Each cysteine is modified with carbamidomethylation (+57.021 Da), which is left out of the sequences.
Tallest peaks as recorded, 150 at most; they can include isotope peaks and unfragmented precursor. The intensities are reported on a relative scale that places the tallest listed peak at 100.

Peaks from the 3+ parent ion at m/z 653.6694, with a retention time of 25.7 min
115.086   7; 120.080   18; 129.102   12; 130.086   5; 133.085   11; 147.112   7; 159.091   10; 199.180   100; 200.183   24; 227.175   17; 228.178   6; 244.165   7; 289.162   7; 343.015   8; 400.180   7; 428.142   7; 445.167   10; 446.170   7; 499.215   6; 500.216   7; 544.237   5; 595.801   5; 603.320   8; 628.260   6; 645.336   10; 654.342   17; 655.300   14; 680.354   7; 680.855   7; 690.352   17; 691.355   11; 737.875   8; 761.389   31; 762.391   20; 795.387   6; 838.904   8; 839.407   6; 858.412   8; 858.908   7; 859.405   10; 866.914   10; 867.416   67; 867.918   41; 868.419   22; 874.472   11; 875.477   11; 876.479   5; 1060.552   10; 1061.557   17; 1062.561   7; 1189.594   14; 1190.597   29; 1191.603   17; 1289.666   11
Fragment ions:
159.091 W immonium
199.180 a2
200.183 a2 isotope
227.175 b2
228.178 b2 isotope
289.162 y2
400.180 DNAV internal
603.320 y5
680.354 y12^2
680.855 y12^2 isotope
690.352 y6
691.355 y6 isotope
761.389 y7
762.391 y7 isotope
866.914 y16^2
874.472 y8
875.477 y8 isotope
876.479 y8 2nd isotope
1060.552 y9
1189.594 y10
Possible sequences:
  LIGSDNAVEWIASGKENR: 99%
Molecular formula: C84H135N25O29
Error: +0.3 ppm
Intensity explained: 43%
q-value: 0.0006
Precursor neutral mass: 1957.986 Da
Order not shown by the fragments: G3-N6, A7-V8, G14-E16, N17-R18

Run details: Proteins were digested with trypsin. The peptides were measured on Orbitrap Astral.